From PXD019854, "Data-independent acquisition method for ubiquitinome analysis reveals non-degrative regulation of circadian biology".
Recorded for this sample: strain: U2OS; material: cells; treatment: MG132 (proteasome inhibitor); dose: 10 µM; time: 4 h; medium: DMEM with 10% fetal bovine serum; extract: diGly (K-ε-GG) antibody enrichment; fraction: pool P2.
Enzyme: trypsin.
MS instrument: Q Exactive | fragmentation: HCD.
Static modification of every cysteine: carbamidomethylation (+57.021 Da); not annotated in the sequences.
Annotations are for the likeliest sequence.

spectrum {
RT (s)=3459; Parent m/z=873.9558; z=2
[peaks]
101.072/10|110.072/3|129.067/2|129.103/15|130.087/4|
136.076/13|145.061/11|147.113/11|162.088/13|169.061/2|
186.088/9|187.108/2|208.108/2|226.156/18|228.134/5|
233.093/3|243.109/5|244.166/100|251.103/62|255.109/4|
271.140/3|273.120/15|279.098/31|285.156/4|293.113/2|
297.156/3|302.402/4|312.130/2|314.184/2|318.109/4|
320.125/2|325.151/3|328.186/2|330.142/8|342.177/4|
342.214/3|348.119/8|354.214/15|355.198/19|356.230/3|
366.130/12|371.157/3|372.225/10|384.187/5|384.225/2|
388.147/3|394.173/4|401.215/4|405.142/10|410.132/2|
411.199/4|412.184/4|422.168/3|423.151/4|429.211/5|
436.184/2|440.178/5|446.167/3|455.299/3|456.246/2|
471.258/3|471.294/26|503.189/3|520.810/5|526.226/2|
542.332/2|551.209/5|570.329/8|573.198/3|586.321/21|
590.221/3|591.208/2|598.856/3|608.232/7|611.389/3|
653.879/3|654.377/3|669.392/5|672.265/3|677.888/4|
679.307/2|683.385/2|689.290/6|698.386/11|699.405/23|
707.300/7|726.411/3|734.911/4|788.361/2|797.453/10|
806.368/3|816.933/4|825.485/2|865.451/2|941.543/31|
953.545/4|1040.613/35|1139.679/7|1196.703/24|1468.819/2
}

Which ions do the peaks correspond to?
147.11 is y1 +K, 244.17 is y2 +P, 372.23 is y3 +Q, 471.29 is y4 +V, 586.32 is y5 +D, 699.41 is y6 +L, 941.54 is y7 +K[GG], 1040.61 is y8 +V, 520.81 is y8(2+), 1139.68 is y9 +V, 1196.70 is y10 +G, 598.86 is y10(2+), 1468.82 is y13 +SGQ, 734.91 is y13(2+), 279.10 is b2 +DY, 366.13 is b3 +S, 423.15 is b4 +G, 551.21 is b5 +Q, 608.23 is b6 +G, 707.30 is b7 +V, 806.37 is b8 +V, 129.10 is y1-H2O, 130.09 is y1-NH3, 226.16 is y2-H2O, 354.21 is y3-H2O, 355.20 is y3-NH3, 653.88 is y11-H2O(2+), 654.38 is y11-NH3(2+), 348.12 is b3-H2O, 405.14 is b4-H2O, 590.22 is b6-H2O, 591.21 is b6-NH3, 689.29 is b7-H2O, 788.36 is b8-H2O, 251.10 is a2, 679.31 is a7, 865.45 is prec-NH3(2+), 145.06 is internal SG, 186.09 is internal GQ, 228.13 is internal VQ, 243.11 is internal GQG, 255.11 is internal SGQ-H2O, 273.12 is internal SGQ, 285.16 is internal QGV, 328.19 is internal LDV, 330.14 is internal SGQG, 342.18 is internal GQGV, 342.21 is internal VK[GG], 356.23 is internal K[GG]L, 384.23 is internal QGVV, 436.18 is internal YSGQ, 455.30 is internal VK[GG]L, 456.25 is internal LDVQ, 471.26 is internal K[GG]LD, 570.33 is internal VK[GG]LD, 101.07 is imm(Q), 136.08 is imm(Y)

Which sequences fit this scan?
DYSGQGVVK[GG]LDVQPK (99%)

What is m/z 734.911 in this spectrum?
The ion at m/z 734.911 is y13(2+), corresponding to the last 13 residues (SGQGVVKLDVQPK), charge 2+.

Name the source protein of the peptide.
WD repeat-containing protein 1 (WDR1, O75083), residues 397 to 411.

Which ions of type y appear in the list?
y1, y2, y3, y4, y5, y6, y7, y8, y9, y10 and y13.

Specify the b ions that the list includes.
b2, b3, b4, b5, b6, b7 and b8.